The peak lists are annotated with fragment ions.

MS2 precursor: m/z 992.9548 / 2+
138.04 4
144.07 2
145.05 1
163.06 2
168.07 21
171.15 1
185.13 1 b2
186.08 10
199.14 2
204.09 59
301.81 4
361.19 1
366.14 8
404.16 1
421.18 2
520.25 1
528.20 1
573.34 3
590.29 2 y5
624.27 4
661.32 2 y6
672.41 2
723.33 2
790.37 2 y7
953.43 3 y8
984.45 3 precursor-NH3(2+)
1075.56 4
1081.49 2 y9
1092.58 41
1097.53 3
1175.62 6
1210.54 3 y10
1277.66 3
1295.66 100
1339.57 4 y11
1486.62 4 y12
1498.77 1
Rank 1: IAEGQFEEQYEAGQETR
P(correct): 90%
Runners-up: none
PTMs: none
Monoisotopic mass: 1983.8810 Da
Explained intensity: 8%
Bond coverage: 9 of 16
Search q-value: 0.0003
From protein: DUF410 domain protein (SMACR_07550, A0A8S8ZUD2)
Taxon: Sordaria macrospora
Order taken from the database: I1-A2, E3-Q5, G13-R17

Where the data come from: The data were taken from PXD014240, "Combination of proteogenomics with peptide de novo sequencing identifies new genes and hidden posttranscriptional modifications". The sample was obtained from Sordaria macrospora. Conditions of this sample: strain: R19027 (wild type); genotype: wild type; genome: PRJNA391581; material: mycelium; time: 7 days; medium: BMM liquid medium; method: trypsin digestion, pH 8. Digested with trypsin.